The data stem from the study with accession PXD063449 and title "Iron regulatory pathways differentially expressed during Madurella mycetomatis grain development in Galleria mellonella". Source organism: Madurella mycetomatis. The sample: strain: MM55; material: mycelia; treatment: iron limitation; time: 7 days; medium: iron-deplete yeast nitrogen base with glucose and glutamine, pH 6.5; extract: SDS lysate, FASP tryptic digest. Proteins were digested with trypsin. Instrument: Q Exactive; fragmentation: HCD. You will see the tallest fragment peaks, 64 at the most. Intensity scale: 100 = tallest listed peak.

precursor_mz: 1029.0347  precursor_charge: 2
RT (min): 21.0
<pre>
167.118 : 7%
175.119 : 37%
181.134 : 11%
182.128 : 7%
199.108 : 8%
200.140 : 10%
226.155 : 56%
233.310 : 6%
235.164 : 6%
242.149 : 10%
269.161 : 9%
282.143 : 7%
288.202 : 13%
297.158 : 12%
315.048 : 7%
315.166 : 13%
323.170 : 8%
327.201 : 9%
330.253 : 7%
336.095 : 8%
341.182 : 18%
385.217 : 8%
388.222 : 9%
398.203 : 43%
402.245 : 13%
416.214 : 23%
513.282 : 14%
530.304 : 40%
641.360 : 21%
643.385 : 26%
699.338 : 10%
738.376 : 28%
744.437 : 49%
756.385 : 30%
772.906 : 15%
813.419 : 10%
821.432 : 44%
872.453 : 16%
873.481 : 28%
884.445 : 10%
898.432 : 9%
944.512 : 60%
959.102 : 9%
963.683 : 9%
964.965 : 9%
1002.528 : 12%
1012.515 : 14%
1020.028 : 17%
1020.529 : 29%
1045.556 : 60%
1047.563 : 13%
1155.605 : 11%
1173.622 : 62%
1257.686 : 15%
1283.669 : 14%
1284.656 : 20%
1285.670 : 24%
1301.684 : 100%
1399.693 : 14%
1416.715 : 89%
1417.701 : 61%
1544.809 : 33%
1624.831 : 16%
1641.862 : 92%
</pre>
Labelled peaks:
* 175.119 = y1
* 182.128 = b2-H2O
* 199.108 = int(TP)
* 200.140 = b2
* 226.155 = int(PK)
* 242.149 = int(IQ)
* 288.202 = y2
* 297.158 = b3-H2O
* 315.166 = b3
* 327.201 = int(TPK)
* 341.182 = int(PKD)
* 385.217 = y3-NH3
* 388.222 = a4
* 398.203 = b4-H2O
* 402.245 = y3
* 416.214 = b4
* 513.282 = y4-NH3
* 530.304 = y4
* 641.360 = b6
* 643.385 = y5
* 699.338 = b13-NH3²⁺
* 738.376 = b7-H2O
* 744.437 = y6
* 756.385 = b7
* 772.906 = y13²⁺
* 821.432 = y14²⁺
* 873.481 = y7
* 884.445 = b8
* 944.512 = y8
* 1012.515 = b9
* 1020.028 = p-H2O²⁺
* 1020.529 = p-NH3²⁺
* 1045.556 = y9
* 1155.605 = y10-H2O
* 1173.622 = y10
* 1283.669 = y11-H2O
* 1284.656 = y11-NH3
* 1285.670 = y11-NH3+i
* 1301.684 = y11
* 1399.693 = y12-NH3
* 1416.715 = y12
* 1544.809 = y13
* 1624.831 = y14-NH3
* 1641.862 = y14
Match: KADTPKDQQTAETIQNIR
Conf.: almost certain
Alternatives: n/a
Mods: none
Elemental formula: C85H145N27O32
Calculated monoisotopic mass: 2056.0549 Da
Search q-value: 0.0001
Taxon: Madurella mycetomatis
Measured neutral mass: 2056.055 Da